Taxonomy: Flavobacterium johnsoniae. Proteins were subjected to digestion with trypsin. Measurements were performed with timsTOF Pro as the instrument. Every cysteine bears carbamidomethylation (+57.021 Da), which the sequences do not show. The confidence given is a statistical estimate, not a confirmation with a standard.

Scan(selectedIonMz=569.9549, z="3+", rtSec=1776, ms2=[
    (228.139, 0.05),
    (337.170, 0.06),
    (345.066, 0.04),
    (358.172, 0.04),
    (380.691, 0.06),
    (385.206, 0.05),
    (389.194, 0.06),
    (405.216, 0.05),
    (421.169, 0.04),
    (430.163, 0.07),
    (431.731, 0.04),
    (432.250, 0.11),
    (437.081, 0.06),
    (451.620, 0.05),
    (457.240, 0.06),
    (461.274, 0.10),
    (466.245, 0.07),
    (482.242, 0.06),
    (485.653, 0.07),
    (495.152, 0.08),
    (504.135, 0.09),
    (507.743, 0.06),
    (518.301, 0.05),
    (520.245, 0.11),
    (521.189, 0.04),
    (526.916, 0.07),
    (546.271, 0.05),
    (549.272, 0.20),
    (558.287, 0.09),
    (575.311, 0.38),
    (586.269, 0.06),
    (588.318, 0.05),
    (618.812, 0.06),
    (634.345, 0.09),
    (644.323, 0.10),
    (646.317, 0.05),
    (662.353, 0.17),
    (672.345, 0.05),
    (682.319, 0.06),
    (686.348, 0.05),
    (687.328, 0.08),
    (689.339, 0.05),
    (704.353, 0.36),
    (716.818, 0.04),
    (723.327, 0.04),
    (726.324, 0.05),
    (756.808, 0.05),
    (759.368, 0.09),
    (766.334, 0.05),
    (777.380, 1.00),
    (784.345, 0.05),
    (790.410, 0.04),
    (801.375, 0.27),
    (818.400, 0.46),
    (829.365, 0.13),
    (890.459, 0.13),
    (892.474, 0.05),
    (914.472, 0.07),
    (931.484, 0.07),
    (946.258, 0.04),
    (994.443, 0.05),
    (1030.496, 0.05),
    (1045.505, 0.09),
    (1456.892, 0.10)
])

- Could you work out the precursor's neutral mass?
  1706.843 Da; that is (m/z − 1.00728) times 3.

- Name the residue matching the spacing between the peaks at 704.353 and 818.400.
  Measured gap 114.047 versus residue mass 114.043: a match to asparagine (N).

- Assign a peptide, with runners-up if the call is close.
  KEFGSLDINENNSLK
Confidence: very strong

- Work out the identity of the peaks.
  777.380 b7+; 818.400 y7+; 575.311 y5+; 704.353 y6+; 801.375 y7-NH3+; 549.272 b5+; 662.353 b6+; 890.459 b8+; 461.274 y4+; 759.368 b7-H2O+; 558.287 y5-NH3+; 687.328 y6-NH3+; 466.245 y8++; 931.484 y8+; 914.472 y8-NH3+; 457.240 y8-H2O++; 389.194 b7++; 405.216 b3+; 686.348 y6-H2O+; 421.169 internal EFGS